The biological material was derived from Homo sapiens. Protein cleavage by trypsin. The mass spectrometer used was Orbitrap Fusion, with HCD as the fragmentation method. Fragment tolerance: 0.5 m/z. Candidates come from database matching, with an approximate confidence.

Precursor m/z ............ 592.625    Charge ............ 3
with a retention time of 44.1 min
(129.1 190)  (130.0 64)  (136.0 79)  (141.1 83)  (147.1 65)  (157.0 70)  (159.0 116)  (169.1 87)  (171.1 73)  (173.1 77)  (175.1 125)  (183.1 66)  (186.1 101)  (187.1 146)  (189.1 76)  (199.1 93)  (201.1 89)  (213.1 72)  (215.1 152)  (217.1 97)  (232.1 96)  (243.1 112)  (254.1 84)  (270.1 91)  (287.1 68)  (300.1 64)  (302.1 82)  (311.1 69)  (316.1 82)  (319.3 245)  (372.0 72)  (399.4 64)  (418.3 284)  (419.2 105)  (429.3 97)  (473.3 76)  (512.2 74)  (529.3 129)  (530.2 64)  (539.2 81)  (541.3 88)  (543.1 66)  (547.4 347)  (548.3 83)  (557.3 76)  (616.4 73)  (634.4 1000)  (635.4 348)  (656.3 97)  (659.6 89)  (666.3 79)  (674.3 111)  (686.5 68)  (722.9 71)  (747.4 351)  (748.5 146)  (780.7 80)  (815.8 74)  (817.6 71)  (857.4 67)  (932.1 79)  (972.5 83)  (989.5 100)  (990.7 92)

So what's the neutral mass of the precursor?
It is 1774.853 Da, since (m/z − 1.00728) × 3 gives that value.

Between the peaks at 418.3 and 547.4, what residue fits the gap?
Taking the difference yields 129.1, in agreement with glutamate (E), residue mass 129.0.

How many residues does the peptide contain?
19 residues long.

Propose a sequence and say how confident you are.
ASEGQGSGLGGQLSEVSGR [near certain]

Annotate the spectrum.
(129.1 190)[n/a]  (130.0 64)[n/a]  (136.0 79)[n/a]  (141.1 83)[b2-H2O]  (147.1 65)[n/a]  (157.0 70)[n/a]  (159.0 116)[b2]  (169.1 87)[n/a]  (171.1 73)[n/a]  (173.1 77)[n/a]  (175.1 125)[y1]  (183.1 66)[n/a]  (186.1 101)[n/a]  (187.1 146)[n/a]  (189.1 76)[n/a]  (199.1 93)[n/a]  (201.1 89)[n/a]  (213.1 72)[n/a]  (215.1 152)[y2-NH3]  (217.1 97)[n/a]  (232.1 96)[y2]  (243.1 112)[n/a]  (254.1 84)[n/a]  (270.1 91)[b3-H2O]  (287.1 68)[n/a]  (300.1 64)[n/a]  (302.1 82)[n/a]  (311.1 69)[n/a]  (316.1 82)[n/a]  (319.3 245)[y3]  (372.0 72)[n/a]  (399.4 64)[n/a]  (418.3 284)[y4]  (419.2 105)[y4 isotope]  (429.3 97)[n/a]  (473.3 76)[b5]  (512.2 74)[b6-H2O]  (529.3 129)[y5-H2O]  (530.2 64)[n/a]  (539.2 81)[n/a]  (541.3 88)[n/a]  (543.1 66)[n/a]  (547.4 347)[y5]  (548.3 83)[y5 isotope]  (557.3 76)[n/a]  (616.4 73)[y6-H2O]  (634.4 1000)[y6]  (635.4 348)[y6 isotope]  (656.3 97)[b8-H2O]  (659.6 89)[n/a]  (666.3 79)[n/a]  (674.3 111)[b8]  (686.5 68)[n/a]  (722.9 71)[n/a]  (747.4 351)[y7]  (748.5 146)[y7 isotope]  (780.7 80)[n/a]  (815.8 74)[n/a]  (817.6 71)[n/a]  (857.4 67)[y8-H2O]  (932.1 79)[n/a]  (972.5 83)[y10-NH3]  (989.5 100)[y10]  (990.7 92)[n/a]

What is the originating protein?
Synaptopodin 2-like protein (SYNPO2L, Q9H987), residues 368 to 386.